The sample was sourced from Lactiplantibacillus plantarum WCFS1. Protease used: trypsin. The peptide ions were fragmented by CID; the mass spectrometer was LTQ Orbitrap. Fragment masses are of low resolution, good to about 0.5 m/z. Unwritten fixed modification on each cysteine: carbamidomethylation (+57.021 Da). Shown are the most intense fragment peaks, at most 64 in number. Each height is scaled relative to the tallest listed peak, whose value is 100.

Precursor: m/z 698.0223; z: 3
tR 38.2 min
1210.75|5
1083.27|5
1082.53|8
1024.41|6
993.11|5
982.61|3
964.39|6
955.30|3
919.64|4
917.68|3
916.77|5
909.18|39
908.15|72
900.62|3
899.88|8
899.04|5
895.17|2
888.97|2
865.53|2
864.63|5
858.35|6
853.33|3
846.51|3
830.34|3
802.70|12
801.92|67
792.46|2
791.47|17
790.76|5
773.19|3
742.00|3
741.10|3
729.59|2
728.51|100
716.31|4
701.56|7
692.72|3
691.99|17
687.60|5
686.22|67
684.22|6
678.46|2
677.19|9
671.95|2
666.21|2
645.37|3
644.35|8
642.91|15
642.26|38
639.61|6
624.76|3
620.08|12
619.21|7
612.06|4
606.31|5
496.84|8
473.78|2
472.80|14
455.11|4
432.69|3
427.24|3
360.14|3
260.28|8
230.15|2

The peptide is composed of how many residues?
19 residues long.

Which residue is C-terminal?
Lysine (K)

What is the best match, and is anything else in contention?
QFTLFGDAGYKYGPATDLK (confident)

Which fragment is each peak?
260.28 → y2
496.84 → y9^2
642.26 → y12^2
644.35 → y6
645.37 → y6+i
701.56 → y7
728.51 → y14^2
791.47 → b7-H2O
801.92 → y15^2
846.51 → y8-H2O
864.63 → y8
865.53 → y8+i
899.88 → y17-H2O^2
908.15 → b17-H2O^2
982.61 → y18^2
1082.53 → b10-H2O

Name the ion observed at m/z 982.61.
Peak at m/z 982.61, assigned y18^2: the last 18 residues (FTLFGDAGYKYGPATDLK), charge 2+.

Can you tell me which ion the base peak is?
The ion y14^2 accounts for m/z 728.51: the last 14 residues (GDAGYKYGPATDLK), charge 2+.